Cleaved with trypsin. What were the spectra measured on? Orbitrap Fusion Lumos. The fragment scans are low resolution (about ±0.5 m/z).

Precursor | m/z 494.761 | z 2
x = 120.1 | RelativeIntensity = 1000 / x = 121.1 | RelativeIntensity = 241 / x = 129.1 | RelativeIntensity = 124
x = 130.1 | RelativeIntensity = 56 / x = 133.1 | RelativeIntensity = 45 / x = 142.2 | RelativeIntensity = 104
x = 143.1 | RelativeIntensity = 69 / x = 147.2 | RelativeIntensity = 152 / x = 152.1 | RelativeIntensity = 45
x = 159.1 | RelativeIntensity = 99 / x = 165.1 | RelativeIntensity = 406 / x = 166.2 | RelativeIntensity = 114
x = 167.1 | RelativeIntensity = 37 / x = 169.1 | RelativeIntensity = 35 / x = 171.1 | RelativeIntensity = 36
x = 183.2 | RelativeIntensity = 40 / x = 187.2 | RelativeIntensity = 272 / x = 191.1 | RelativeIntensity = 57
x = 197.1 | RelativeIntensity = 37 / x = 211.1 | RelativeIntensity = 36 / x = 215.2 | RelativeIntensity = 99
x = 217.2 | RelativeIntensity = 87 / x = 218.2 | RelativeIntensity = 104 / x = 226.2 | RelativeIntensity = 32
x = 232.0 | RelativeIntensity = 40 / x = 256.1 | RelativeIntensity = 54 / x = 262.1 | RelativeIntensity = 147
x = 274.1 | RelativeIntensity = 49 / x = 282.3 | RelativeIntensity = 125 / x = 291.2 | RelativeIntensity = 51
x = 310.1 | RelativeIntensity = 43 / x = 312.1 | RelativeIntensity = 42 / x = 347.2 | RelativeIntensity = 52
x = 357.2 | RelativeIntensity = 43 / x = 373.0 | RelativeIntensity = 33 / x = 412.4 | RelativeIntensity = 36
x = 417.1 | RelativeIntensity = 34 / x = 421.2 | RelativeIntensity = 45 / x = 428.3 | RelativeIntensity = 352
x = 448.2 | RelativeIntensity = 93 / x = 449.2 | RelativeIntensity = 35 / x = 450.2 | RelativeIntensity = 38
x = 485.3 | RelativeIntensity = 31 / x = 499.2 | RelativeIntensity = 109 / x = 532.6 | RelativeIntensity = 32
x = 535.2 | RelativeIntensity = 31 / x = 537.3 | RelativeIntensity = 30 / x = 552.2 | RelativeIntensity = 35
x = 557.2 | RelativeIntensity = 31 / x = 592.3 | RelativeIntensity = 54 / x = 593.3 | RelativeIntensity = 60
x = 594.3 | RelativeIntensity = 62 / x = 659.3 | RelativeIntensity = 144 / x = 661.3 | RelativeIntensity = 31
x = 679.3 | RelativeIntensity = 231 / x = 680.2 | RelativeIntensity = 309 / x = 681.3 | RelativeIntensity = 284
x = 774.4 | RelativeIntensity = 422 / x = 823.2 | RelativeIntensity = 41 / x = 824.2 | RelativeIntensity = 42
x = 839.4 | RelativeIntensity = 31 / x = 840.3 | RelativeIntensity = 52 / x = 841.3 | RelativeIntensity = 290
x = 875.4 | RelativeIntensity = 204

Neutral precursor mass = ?
Computed: 987.507 Da. Method: (m/z − 1.00728) × 2.

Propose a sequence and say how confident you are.
1. LTDC(cam)APLAK (confidence 99%)

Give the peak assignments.
774.4 y7; 428.3 y4; 187.2 a2; 875.4 y8; 147.2 y1; 659.3 y6; 129.1 y1-H2O; 499.2 y5; 218.2 y2; 215.2 b2; 312.1 b3-H2O; 197.1 b2-H2O

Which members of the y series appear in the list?
y1, y2, y4, y5, y6, y7 and y8.

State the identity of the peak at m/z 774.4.
That peak, m/z 774.4, is y7: the last 7 residues (DCAPLAK), charge 1+.

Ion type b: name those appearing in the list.
b2.